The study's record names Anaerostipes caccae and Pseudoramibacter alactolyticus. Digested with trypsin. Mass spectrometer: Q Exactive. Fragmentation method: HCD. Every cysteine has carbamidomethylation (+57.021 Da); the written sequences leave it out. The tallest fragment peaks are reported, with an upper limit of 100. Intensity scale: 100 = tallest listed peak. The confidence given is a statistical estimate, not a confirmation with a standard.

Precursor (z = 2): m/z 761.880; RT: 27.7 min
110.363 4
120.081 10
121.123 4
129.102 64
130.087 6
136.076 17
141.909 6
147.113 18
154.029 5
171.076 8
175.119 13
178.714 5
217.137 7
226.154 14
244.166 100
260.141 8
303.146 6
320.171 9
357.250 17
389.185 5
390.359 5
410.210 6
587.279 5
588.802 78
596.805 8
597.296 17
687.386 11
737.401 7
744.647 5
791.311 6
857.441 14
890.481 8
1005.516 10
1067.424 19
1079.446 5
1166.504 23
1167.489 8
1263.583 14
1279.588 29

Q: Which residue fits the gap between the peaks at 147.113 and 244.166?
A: The spacing comes out at 97.053. That corresponds to proline (P), residue mass 97.053.

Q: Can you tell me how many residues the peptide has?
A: 13 amino acid residues.

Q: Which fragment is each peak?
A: 147.113 (y1), 244.166 (y2), 357.250 (y3), 1005.516 (y9), 260.141 (b2), 389.185 (b3), 1067.424 (b9), 1166.504 (b10), 1279.588 (b11), 129.102 (y1-H2O), 130.087 (y1-NH3), 226.154 (y2-H2O), 120.081 (immonium F)

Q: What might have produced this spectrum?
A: KMEEDGTFEVLPK
Confidence in the match: firm

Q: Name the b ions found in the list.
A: b2, b3, b9, b10 and b11.